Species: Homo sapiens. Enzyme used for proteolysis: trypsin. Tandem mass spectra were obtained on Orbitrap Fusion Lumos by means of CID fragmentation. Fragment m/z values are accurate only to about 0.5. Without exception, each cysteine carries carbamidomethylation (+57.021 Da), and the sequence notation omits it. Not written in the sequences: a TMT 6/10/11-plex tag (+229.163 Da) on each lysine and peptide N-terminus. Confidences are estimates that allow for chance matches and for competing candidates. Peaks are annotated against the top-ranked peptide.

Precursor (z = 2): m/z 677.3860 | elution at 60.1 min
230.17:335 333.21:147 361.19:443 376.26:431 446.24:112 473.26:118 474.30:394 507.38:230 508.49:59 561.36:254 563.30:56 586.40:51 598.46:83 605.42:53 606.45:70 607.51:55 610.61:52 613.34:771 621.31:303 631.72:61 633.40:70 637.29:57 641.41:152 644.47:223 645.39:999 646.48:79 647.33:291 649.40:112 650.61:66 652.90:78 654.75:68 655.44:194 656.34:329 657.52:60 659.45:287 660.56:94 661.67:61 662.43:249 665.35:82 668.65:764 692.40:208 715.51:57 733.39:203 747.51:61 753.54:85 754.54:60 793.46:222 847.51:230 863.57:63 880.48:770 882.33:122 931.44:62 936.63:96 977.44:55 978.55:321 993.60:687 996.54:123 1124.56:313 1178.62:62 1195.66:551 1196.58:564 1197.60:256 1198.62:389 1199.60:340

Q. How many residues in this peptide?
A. Residue count: 8.

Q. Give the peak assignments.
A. 333.21 = a(1), 361.19 = b(1), 376.26 = y(1), 446.24 = a(2), 474.30 = b(2), 507.38 = y(2), 508.49 = y(2) isotope, 561.36 = b(3), 621.31 = y(3), 644.47 = b(4)-H2O, 662.43 = b(4), 668.65 = prec-H2O 2+, 692.40 = y(4), 715.51 = b(5)-H2O, 733.39 = b(5), 793.46 = y(5), 847.51 = b(6), 863.57 = y(6)-NH3, 880.48 = y(6), 978.55 = b(7), 993.60 = y(7)

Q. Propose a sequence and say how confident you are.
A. MLSTANMK (0.99)

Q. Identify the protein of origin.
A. E3 ubiquitin-protein ligase RFWD3 (RFWD3, Q6PCD5), residues 481 to 488.